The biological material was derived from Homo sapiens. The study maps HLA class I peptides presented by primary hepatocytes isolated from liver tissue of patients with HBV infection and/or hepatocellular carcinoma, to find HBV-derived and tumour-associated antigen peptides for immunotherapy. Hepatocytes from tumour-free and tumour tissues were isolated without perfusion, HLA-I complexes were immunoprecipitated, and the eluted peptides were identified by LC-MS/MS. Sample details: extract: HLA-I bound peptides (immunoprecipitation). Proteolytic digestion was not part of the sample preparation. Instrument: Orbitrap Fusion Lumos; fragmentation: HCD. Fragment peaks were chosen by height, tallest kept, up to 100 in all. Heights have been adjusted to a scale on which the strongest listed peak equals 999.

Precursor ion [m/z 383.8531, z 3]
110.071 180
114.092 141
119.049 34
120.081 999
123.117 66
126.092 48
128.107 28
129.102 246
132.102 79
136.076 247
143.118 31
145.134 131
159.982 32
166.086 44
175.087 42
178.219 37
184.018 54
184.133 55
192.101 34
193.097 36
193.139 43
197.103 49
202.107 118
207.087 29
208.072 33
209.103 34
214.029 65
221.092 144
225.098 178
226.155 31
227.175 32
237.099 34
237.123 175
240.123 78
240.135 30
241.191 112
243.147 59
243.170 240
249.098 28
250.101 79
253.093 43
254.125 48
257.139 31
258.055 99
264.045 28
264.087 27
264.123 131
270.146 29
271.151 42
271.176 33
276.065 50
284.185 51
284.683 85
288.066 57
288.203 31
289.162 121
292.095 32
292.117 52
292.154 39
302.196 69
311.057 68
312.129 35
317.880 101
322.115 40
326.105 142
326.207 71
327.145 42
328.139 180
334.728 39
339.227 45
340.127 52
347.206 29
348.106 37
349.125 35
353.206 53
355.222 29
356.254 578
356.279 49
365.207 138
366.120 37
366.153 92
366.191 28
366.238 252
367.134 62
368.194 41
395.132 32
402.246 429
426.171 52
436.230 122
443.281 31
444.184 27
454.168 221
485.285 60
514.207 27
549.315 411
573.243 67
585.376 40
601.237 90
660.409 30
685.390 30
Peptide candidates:
- SHDGGFFNRL | 0.99
Chemical formula: C51H72N16O15
Calculated monoisotopic mass: 1148.5363 Da
Bond coverage: 7 of 9
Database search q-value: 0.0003
Protein match: G kinase-anchoring protein 1 (GKAP1, Q5VSY0)
Organism: Homo sapiens
Measured neutral mass: 1148.537 Da
Residues whose order the peaks leave open: S1-H2
Ion assignments: 110.071 immonium H | 114.092 y1-H2O+ | 120.081 immonium F | 132.102 y1+ | 197.103 a2+ | 207.087 b2-H2O+ | 225.098 b2+ | 271.176 y2-NH3+ | 288.203 y2+ | 292.117 b6-H2O++ | 312.129 a3+ | 322.115 b3-H2O+ | 340.127 b3+ | 367.134 internal HDGG | 402.246 y3+ | 426.171 a5+ | 454.168 b5+ | 549.315 y4+ | 573.243 a6+ | 601.237 b6+